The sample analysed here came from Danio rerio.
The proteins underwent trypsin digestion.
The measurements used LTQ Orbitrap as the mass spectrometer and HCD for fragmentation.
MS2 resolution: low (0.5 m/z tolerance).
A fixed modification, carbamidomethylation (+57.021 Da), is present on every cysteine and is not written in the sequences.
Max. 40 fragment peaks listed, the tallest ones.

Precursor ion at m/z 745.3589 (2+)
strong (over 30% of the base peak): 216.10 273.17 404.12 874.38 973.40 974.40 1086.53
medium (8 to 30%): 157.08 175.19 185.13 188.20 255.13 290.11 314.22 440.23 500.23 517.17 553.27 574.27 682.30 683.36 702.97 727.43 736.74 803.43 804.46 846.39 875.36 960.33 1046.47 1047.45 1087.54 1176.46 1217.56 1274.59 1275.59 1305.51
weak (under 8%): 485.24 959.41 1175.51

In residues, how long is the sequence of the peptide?
It has 14 residues.

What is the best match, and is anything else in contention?
NTGMIVANDANVDR, 0.99

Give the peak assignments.
973.40 [y9]; 874.38 [y8]; 1086.53 [y10]; 273.17 [b3]; 216.10 [b2]; 974.40 [y9 isotope]; 404.12 [b4]; 1274.59 [y12]; 803.43 [y7]; 574.27 [y5]; 157.08 [y1-H2O]; 875.36 [y8 isotope]; 1087.54 [y10 isotope]; 175.19 [y1]; 290.11 [y2]; 1275.59 [y12 isotope]; 517.17 [b5]; 500.23 [b5-NH3]; 255.13 [b3-H2O]; 188.20 [a2]; 804.46 [y7 isotope]; 1217.56 [y11]; 959.41 [a10]; 485.24 [y4-H2O]

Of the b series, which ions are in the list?
b2, b3, b4 and b5.

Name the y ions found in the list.
y1, y2, y5, y7, y8, y9, y10, y11 and y12.

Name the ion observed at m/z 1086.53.
m/z: 1086.53 | Ion: y10 | Description: the last 10 residues (IVANDANVDR), charge 1+

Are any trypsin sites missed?
It has none.